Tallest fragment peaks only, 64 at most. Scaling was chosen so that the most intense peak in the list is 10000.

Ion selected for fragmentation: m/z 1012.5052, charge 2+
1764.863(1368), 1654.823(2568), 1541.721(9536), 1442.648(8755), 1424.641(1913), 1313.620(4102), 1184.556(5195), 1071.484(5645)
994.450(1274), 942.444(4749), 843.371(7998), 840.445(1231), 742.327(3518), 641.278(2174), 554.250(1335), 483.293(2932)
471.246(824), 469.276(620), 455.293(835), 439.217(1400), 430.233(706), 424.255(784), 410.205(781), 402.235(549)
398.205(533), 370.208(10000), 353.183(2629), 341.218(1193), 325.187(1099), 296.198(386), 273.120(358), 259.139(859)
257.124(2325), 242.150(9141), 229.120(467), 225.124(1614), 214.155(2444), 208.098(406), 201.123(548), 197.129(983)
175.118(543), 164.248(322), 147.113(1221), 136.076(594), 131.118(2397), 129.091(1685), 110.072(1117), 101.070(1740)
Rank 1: IQQIVEELEVTTSDYEK (confidence 99%)
Chemical formula: C88H142N20O34
Theoretical neutral mass: 2022.9997 Da
Error: -1.9 ppm
Explained intensity: 86%
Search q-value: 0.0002
Ions assigned:
ion	m/z
y1	147.113
y3	439.217
y4	554.250
y5	641.278
y6	742.327
y7	843.371
y8	942.444
y9	1071.484
y10	1184.556
y11	1313.620
y12	1442.648
y13	1541.721
y14	1654.823
b2	242.150
b3	370.208
b4	483.293
b7	840.445
y12-H2O	1424.641
y15-H2O	1764.863
b2-NH3	225.124
b3-NH3	353.183
a2	214.155
internal VT	201.123
internal VE	229.120
internal QQ	257.124
internal QIV	341.218
internal QQIV	469.276
internal IVEE	471.246
imm. Q	101.070
imm. Y	136.076

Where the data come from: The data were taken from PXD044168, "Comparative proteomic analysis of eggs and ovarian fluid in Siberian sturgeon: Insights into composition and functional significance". The sample analysed here came from Acipenser baerii. Protease: trypsin. Analysis was carried out on Orbitrap Exploris 480.